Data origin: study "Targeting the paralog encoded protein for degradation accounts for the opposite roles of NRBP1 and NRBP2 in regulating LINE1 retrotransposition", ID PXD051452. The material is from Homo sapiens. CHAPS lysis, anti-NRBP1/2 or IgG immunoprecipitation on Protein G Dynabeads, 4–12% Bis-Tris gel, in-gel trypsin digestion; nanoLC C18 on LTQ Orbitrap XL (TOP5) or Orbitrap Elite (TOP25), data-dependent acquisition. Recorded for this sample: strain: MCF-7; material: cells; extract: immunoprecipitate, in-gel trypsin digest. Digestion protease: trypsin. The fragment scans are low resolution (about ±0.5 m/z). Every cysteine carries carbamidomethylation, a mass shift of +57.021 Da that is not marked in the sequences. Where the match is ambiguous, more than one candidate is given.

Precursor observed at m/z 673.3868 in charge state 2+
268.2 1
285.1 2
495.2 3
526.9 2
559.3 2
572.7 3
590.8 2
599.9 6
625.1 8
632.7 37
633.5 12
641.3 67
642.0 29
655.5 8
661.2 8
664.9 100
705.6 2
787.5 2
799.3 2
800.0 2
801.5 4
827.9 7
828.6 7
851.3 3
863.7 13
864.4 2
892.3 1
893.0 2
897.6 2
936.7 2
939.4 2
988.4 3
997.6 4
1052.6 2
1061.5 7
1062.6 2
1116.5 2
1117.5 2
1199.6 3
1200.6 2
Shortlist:
1. QRPIPLSM(ox)IFK, probability 99%
Bond coverage: 4 of 10
Source protein: RelA-associated inhibitor (PPP1R13L, Q8WUF5)
Location: 367-377
Species: Homo sapiens
Order not fixed by the main ion series: Q1-R2, P3-I4, P5-L6, S7-I9, F10-K11
Peak labels: 641.3 -> y5; 1061.5 -> y9; 495.2 -> b4; 851.3 -> y7; 1052.6 -> b9; 705.6 -> b6; 1062.6 -> y9 iso1; 285.1 -> b2